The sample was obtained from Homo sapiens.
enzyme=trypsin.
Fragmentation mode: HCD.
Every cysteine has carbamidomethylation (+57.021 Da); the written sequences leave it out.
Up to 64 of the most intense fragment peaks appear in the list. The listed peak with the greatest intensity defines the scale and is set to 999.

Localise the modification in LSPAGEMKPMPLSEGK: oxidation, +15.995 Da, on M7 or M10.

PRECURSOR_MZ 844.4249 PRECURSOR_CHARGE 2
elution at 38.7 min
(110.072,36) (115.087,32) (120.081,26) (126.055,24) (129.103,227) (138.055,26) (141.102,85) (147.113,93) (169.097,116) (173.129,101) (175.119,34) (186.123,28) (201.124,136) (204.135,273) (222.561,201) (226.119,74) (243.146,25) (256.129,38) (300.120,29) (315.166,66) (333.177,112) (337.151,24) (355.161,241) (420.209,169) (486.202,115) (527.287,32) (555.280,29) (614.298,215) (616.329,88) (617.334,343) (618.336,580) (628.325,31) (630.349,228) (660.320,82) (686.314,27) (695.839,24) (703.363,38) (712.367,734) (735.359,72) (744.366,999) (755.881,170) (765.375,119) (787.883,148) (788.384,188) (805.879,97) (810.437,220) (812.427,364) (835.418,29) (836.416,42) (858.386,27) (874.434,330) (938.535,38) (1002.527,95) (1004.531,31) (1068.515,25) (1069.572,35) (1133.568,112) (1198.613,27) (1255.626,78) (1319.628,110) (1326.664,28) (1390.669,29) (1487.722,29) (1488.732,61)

M10 is the site: LSPAGEMKPM[Oxidation]PLSEGK. Checked against b7 at 686.314, y8 at 874.434 and y9 at 1002.527: M10 fits, no fit for M7.

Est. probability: 99%
Interpreted peaks: 147.113 -> y1, 204.135 -> y2, 333.177 -> y3, 420.209 -> y4, 630.349 -> y6, 874.434 -> y8, 1002.527 -> y9, 1133.568 -> y10, 1319.628 -> y12, 660.320 -> y12++, 1390.669 -> y13, 695.839 -> y13++, 1487.722 -> y14, 744.366 -> y14++, 787.883 -> y15++, 201.124 -> b2, 555.280 -> b6, 686.314 -> b7, 129.103 -> y1-H2O, 186.123 -> y2-H2O, 315.166 -> y3-H2O, 810.437 -> y8-CH4SO, 938.535 -> y9-CH4SO, 1069.572 -> y10-CH4SO, 1198.613 -> y11-CH4SO, 628.325 -> y12-CH4SO++, 1326.664 -> y13-CH4SO, 712.367 -> y14-CH4SO++, 735.359 -> y14-H2O++, 755.881 -> y15-CH4SO++, 173.129 -> a2, 812.427 -> parent-CH4SO++, 835.418 -> parent-H2O++, 226.119 -> int(PAG), 256.129 -> int(SPA), 355.161 -> int(PAGE), 486.202 -> int(PAGEM), 614.298 -> int(PAGEMK), 788.384 -> y15++ isotope